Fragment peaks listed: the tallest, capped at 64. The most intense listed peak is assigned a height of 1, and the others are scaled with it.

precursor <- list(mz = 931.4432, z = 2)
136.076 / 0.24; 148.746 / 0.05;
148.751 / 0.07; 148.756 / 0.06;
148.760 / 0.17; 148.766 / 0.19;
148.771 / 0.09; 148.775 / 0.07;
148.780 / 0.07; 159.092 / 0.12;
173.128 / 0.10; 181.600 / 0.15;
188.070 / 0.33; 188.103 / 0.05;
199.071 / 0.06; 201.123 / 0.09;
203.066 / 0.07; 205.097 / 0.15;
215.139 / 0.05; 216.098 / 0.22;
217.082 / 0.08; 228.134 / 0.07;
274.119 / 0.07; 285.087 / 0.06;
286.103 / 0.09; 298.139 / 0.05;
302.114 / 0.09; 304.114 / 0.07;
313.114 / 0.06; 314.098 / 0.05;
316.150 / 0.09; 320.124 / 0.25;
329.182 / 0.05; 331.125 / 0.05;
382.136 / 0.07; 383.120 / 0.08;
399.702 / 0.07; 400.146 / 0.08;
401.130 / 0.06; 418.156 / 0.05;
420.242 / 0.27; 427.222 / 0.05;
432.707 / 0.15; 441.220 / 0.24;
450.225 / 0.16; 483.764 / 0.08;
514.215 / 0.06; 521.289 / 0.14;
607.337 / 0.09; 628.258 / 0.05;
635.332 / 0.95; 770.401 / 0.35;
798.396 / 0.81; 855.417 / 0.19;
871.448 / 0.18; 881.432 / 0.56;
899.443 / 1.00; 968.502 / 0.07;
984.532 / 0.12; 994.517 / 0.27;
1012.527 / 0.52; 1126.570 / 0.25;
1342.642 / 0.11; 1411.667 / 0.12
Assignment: [TMTpro]-DTNYTLNTDSLDW
Confidence in the match: high
Lower-ranked matches: none in contention
PTMs: a TMTpro tag on the N-terminus | Elemental formula: C75[13C]7H121N17[15N]2O30 | Calculated monoisotopic mass: 1860.8702 Da | Precursor mass error: +0.9 ppm | Share of listed intensity explained: 74% | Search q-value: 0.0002 | From protein: Complement component 1 Q subcomponent-binding protein, mitochondrial (C1qbp, O35658) | Protein positions: 217-229 | Observed mass: 1860.872 Da | Specificity: one end was not made by the enzyme | Order not shown by the fragments: T8-D9, S10-L11
Matched peaks: 136.076 is immonium Y, 159.092 is immonium W, 173.128 is internal SL-28, 188.103 is internal TN-28, 199.071 is internal TD-18, 201.123 is internal SL, 203.066 is internal DS, 205.097 is y1, 215.139 is internal TL, 216.098 is internal TN, 217.082 is internal TD, 228.134 is internal LN, 286.103 is internal TDS-18, 298.139 is internal DSL-18, 302.114 is y2-18, 304.114 is internal TDS, 313.114 is internal NTD-18, 316.150 is internal DSL, 320.124 is y2, 329.182 is internal TLN, 331.125 is internal NTD, 418.156 is internal NTDS, 420.242 is b1, 521.289 is b2, 607.337 is a3, 635.332 is b3, 770.401 is a4, 798.396 is b4, 871.448 is a5, 881.432 is b5-18, 899.443 is b5, 984.532 is a6, 994.517 is b6-18, 1012.527 is b6, 1126.570 is b7, 1342.642 is b9, 1411.667 is b10-18

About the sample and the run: The material is from Mus musculus. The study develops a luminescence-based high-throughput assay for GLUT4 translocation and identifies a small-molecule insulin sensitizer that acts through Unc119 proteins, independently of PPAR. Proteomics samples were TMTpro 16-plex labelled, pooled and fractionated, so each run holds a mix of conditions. The sample: multiplex: pooled TMTpro-16plex channels of mixed experimental conditions. Digestion of the proteins employed trypsin. Instrument: Orbitrap Eclipse, HCD.